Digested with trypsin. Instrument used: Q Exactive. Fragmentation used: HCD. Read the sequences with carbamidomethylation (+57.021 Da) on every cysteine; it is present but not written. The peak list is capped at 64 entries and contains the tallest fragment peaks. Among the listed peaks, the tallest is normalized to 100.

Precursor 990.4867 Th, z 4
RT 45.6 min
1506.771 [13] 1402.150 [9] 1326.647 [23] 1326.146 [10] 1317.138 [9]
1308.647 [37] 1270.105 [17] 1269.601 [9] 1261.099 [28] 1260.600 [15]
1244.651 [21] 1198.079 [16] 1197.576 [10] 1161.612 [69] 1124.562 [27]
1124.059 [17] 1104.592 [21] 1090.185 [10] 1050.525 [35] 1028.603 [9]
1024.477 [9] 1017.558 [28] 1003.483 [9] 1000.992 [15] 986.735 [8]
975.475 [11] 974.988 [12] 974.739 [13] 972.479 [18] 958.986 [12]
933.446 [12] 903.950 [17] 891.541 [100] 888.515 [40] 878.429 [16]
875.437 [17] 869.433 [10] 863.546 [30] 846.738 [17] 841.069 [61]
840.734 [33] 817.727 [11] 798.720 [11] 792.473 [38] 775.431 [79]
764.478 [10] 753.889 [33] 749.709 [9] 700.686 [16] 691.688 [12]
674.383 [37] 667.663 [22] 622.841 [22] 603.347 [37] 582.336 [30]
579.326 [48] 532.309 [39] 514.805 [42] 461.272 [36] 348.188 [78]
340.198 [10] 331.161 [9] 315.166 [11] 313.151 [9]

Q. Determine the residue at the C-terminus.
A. K, that is, lysine.

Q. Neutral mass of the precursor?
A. The neutral mass is 3957.918 Da, from (m/z − 1.00728) × 4.

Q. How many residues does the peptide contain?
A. Length: 36 residues.

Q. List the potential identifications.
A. RPNTIPLVHESFDWNHGVFM(ox)GSIM(ox)GSEITAAAISNK
Confidence: 99%

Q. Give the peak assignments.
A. 348.188 y3, 461.272 y4, 532.309 y5, 603.347 y6, 674.383 y7, 775.431 y8, 888.515 y9, 1017.558 y10, 1104.592 y11, 1161.612 y12, 1308.647 y13, 582.336 b5, 340.198 b6^2, 792.473 b7, 891.541 b8, 1028.603 b9, 514.805 b9^2, 579.326 b10^2, 622.841 b11^2, 1506.771 b13, 753.889 b13^2, 903.950 b15^2, 972.479 b16^2, 1000.992 b17^2, 667.663 b17^3, 1050.525 b18^2, 700.686 b18^3, 1124.059 b19^2, 749.709 b19^3, 1197.576 b20^2, 798.720 b20^3, 817.727 b21^3, 1269.601 b22^2, 846.738 b22^3, 1326.146 b23^2, 933.446 b24^3, 1024.477 b27^3, 331.161 y3-NH3, 1244.651 y13-CH4SO, 1260.600 b22-H2O^2, 1261.099 b22-NH3^2, 1317.138 b23-H2O^2, 764.478 a7, 863.546 a8, 313.151 internal PNT, 315.166 internal ISN, 1124.562 b19^2 isotope, 1198.079 b20^2 isotope, 1270.105 b22^2 isotope, 1326.647 b23^2 isotope

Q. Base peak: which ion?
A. The peak at m/z 891.541 is assigned to b8, which represents the first 8 residues (RPNTIPLV), charge 1+.